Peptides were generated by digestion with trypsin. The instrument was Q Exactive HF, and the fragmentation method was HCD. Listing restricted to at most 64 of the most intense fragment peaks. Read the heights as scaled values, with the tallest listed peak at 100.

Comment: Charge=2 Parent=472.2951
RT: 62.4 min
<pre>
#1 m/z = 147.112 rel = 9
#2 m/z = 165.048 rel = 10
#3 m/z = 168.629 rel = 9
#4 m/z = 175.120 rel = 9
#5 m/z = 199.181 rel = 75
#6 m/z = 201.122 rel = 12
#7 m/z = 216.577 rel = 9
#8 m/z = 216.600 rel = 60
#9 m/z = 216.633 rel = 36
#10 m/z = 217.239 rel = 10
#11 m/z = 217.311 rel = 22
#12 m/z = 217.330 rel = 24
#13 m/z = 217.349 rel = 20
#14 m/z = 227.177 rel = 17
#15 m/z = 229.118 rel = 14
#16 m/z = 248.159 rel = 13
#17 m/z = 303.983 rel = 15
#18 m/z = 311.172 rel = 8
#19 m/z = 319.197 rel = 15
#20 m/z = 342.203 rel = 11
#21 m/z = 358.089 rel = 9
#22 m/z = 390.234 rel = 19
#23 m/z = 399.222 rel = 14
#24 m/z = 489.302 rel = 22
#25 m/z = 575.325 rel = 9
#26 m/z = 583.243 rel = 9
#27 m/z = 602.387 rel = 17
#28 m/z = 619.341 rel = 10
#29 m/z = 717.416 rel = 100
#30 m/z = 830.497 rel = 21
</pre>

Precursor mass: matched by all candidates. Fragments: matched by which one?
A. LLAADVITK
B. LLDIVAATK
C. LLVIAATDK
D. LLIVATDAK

B fits best. b and y ions that find a matching peak: 5 for A, 10 for B, 4 for C and 4 for D.

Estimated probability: 0.99
Ion assignments: 717.416 = y7 | 199.181 = a2 | 489.302 = y5 | 830.497 = y8 | 390.234 = y4 | 602.387 = y6 | 227.177 = b2 | 319.197 = y3 | 399.222 = internal DIVA | 229.118 = internal LD | 248.159 = y2 | 201.122 = internal LD-CO | 342.203 = b3 | 147.112 = y1